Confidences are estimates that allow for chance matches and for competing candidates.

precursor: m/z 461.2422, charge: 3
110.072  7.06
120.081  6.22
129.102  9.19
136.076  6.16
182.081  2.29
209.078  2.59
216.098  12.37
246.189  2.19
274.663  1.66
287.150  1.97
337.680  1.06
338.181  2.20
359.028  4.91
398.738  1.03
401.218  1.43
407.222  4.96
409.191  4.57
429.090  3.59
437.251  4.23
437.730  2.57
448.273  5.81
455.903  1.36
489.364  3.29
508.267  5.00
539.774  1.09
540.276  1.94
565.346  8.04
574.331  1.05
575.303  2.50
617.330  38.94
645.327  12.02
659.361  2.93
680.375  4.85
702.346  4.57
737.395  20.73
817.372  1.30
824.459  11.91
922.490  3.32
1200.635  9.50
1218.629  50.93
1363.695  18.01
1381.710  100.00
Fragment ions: y1 at 182.08 | y2 at 338.18 | y3 at 437.25 | y4 at 565.35 | y5 at 680.38 | y6 at 737.40 | y7^2 at 437.73 | y9^2 at 539.77 | b4 at 508.27 | b5 at 645.33 | b6 at 702.35 | b7 at 817.37 | b7^2 at 409.19 | b10 at 1200.64 | y4-NH3^2 at 274.66 | b2-NH3 at 287.15 | a5 at 617.33 | precursor at 1381.71 | Imm-H at 110.07 | Imm-F at 120.08 | Imm-Y at 136.08
Top hit: FRFGHGDKVRY 99%
Modified residues: none
Monoisotopic mass: 1380.7051 Da
Error: -0.2 ppm
Share of listed intensity explained: 63%
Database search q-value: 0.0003
Source protein: Complement C2 (C2, P06681)
Location: 165-175
Order not shown by the fragments: F1-R2, F3-G4

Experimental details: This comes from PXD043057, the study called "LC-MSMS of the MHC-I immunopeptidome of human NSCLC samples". Organism: Homo sapiens. No digest: the peptides were measured without adding a protease. Acquired on orbitrap.